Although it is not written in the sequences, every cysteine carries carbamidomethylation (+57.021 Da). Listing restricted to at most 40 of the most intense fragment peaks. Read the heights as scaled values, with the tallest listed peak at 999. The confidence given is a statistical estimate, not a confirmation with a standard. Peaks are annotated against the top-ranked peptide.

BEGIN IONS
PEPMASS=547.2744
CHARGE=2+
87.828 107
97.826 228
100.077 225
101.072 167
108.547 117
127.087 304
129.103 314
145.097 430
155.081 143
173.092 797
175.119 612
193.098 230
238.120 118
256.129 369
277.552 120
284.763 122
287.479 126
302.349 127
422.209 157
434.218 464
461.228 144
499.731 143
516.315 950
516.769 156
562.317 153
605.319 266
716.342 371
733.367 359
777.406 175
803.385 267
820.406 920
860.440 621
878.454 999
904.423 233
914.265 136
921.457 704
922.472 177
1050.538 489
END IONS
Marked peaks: 101.07 -> imm(Q); 145.10 -> a2; 155.08 -> b2-H2O; 173.09 -> b2; 175.12 -> y1; 256.13 -> b3-H2O; 434.22 -> y3; 461.23 -> y7++; 605.32 -> y4; 803.39 -> y6-NH3; 820.41 -> y6; 904.42 -> y7-NH3; 921.46 -> y7
Sequence: ATTSQK(+43.01)CVR
Posterior probability: 0.90
Formula: C42H76N16O16S
Monoisotopic mass: 1092.5346 Da
Error: -0.3 ppm
Intensity explained: 44%
Backbone bonds with an ion: 5 of 8
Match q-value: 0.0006
Species: Pseudomonas aeruginosa
Precursor neutral mass: 1092.534 Da

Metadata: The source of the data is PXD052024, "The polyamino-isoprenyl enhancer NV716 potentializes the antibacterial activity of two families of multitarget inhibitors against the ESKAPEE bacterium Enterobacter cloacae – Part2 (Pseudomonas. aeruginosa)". The sample comes from Pseudomonas aeruginosa BWHPSA046. Sample conditions: strain: PAO1; material: total cell lysate; extract: streptavidin enrichment of desthiobiotin-clicked proteins. Cleaved with trypsin. Instrument for these spectra: Q Exactive Plus. Note that fragments of known charge are reported as if singly charged.